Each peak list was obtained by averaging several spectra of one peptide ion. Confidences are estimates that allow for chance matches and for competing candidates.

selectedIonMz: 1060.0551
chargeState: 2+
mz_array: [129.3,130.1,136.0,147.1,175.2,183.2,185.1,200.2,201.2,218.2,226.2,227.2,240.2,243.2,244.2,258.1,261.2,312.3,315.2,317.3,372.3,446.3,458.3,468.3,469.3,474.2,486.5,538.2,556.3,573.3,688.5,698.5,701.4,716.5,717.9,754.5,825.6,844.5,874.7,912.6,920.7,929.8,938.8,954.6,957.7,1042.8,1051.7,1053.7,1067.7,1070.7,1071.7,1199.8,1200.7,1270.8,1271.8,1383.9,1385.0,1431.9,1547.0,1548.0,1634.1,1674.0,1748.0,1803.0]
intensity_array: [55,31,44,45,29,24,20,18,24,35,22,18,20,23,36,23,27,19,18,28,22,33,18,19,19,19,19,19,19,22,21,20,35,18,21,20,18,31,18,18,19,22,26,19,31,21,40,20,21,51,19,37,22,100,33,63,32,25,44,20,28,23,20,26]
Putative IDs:
- GGEQNSYLAELLRLEEVAK - 0.99
Explained intensity: 69%; Bonds covered: 15 of 18
Interpreted peaks: 147.1 y1+ | 218.2 y2+ | 317.3 y3+ | 446.3 y4+ | 688.5 y6+ | 844.5 y7+ | 957.7 y8+ | 1070.7 y9+ | 1199.8 y10+ | 1270.8 y11+ | 1383.9 y12+ | 1547.0 y13+ | 1634.1 y14+ | 1748.0 y15+ | 874.7 y15++ | 938.8 y16++ | 244.2 b3+ | 372.3 b4+ | 486.5 b5+ | 573.3 b6+ | 1431.9 b13+ | 716.5 b13++ | 1674.0 b15+ | 1803.0 b16+ | 129.3 y1-H2O+ | 200.2 y2-H2O+ | 201.2 y2-NH3+ | 1053.7 y9-NH3+ | 929.8 y16-H2O++ | 226.2 b3-H2O+ | 468.3 b5-H2O+ | 469.3 b5-NH3+ | 556.3 b6-NH3+ | 458.3 a5+ | 136.0 imm. Y | 1071.7 y9+ 13C | 1200.7 y10+ 13C | 1271.8 y11+ 13C | 1385.0 y12+ 13C | 1548.0 y13+ 13C

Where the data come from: Sample organism: Zea mays. Fragmentation used: HCD. Fragment tolerance: 0.5 m/z.